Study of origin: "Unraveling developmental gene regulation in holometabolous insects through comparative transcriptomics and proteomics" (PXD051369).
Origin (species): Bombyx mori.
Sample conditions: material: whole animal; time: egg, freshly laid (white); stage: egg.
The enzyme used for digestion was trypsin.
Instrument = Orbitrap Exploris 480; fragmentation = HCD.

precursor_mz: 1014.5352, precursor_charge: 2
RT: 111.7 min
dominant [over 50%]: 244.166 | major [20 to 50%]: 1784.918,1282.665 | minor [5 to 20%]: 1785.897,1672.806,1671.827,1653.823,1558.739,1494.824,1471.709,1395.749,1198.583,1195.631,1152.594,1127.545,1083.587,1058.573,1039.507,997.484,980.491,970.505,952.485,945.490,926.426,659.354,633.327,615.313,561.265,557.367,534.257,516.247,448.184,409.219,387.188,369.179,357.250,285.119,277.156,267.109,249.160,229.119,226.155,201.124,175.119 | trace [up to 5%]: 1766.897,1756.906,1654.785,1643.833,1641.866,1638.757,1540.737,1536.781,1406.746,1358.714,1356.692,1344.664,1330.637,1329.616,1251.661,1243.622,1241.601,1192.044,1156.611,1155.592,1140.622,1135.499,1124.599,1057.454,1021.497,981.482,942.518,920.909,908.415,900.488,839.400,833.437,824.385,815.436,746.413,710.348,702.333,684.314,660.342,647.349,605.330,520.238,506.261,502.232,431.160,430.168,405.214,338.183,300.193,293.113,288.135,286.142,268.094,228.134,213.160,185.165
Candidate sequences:
* DIGTFVISHIGSEDSLLPK: 0.99
Modifications: none | Error: -0.8 ppm | Bonds covered: 15 of 18 | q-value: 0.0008 | Peptide ends: one end was not made by the enzyme
Peak identities: y2 +PK = 244.166, y3 +L = 357.250, y5 +SL = 557.367, y9 = 945.490, y10 +I = 1058.573, y11 +H = 1195.631, y12 +S = 1282.665, y13 +I = 1395.749, y14 +V = 1494.824, y17(2+) +GTF = 900.488, b2 +DI = 229.119, b3 +G = 286.142, b4 +T = 387.188, b5 +F = 534.257, b6 +V = 633.327, b7 +I = 746.413, b8 +S = 833.437, b9 +H = 970.505, b10 +I = 1083.587, b11 +G = 1140.622, b13 +SE = 1356.692, b14 +D = 1471.709, b15 +S = 1558.739, b16 +L = 1671.827, b17 +L = 1784.918, y2-H2O = 226.155, b4-H2O = 369.179, b5-H2O = 516.247, b6-H2O = 615.313, b8-H2O = 815.436, b9-H2O = 952.485, b15-H2O = 1540.737, b16-H2O = 1653.823, b17-H2O = 1766.897, a2 = 201.124, a5 = 506.261, a6 = 605.330, a16 = 1643.833, a17 = 1756.906, int(VI-CO) = 185.165, int(VI) = 213.160, int(VIS) = 300.193, int(ISH) = 338.183, int(GTFV) = 405.214